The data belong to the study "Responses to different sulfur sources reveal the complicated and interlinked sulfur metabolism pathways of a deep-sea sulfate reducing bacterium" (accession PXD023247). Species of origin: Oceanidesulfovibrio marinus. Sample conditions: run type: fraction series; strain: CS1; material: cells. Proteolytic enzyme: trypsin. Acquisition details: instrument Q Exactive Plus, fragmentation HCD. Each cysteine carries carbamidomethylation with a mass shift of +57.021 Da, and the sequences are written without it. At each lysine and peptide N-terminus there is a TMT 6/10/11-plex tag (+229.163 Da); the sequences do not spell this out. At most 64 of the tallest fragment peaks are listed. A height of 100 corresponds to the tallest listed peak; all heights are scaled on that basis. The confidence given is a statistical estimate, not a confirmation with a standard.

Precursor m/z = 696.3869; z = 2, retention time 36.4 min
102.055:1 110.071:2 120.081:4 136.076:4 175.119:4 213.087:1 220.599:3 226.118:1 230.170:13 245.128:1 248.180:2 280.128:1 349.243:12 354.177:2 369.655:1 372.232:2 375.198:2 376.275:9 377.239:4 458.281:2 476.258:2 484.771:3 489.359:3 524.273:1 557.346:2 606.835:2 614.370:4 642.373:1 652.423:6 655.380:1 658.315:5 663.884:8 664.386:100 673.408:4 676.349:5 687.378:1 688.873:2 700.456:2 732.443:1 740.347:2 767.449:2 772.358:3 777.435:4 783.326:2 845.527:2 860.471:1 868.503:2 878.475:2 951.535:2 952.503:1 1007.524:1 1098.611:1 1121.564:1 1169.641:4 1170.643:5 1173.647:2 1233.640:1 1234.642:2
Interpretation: FM[+15.9949]TDYLK, near certain, 99%
Intensity explained: 65% | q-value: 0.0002 | From protein: Branched-chain amino acid ABC transporter substrate-binding protein (DQK91_04950, A0A6P1ZNW6) | Residues: 157-163 | Taxon: Oceanidesulfovibrio marinus | Precursor neutral mass: 1390.759 Da
Identified fragments:
120.08  imm F
136.08  imm Y
230.17  cleaved tag
349.24  a1
376.28  y1
377.24  b1
489.36  y2
524.27  b2
652.42  y3
664.39  parent-CH4SO(2+)
676.35  b4-CH4SO
687.38  parent-H2O(2+)
740.35  b4
767.45  y4
868.50  y5
951.54  y6-CH4SO